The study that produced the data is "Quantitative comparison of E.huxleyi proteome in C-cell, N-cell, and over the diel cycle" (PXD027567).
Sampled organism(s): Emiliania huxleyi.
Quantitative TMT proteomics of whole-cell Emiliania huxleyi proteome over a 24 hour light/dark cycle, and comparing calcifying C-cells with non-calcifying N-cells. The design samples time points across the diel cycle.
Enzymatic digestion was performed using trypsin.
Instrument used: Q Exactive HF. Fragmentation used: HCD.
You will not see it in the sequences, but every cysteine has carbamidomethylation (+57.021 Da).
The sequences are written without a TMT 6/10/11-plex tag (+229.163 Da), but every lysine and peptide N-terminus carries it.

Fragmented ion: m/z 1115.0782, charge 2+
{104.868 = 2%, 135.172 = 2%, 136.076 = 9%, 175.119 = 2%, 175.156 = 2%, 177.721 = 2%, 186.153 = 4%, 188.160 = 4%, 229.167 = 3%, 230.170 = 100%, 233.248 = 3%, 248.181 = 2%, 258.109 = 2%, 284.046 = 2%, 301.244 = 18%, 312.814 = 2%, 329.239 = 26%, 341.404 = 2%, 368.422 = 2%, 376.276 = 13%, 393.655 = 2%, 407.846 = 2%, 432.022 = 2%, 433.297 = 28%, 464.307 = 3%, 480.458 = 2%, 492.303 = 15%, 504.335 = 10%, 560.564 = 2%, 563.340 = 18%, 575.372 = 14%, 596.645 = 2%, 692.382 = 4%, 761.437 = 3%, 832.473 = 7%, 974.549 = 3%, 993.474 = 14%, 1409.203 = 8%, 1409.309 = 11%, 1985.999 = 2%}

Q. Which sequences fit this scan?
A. VYAEEGDYVAAAGEAAGK - 99%

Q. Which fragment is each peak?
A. y1 376.28, y2 433.30, y3 504.34, y4 575.37, y6 761.44, y7 832.47, y9 974.55, b1 329.24, b2 492.30, b3 563.34, b4 692.38, b7 993.47, a1 301.24, a2 464.31, int(AGE) 258.11, imm Y 136.08, whole tag 230.17

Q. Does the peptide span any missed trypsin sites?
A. The peptide contains none.

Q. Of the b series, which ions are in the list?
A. b1, b2, b3, b4 and b7.

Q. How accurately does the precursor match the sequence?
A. m/z calculated: 1115.0756. Resulting error: +2.3 ppm.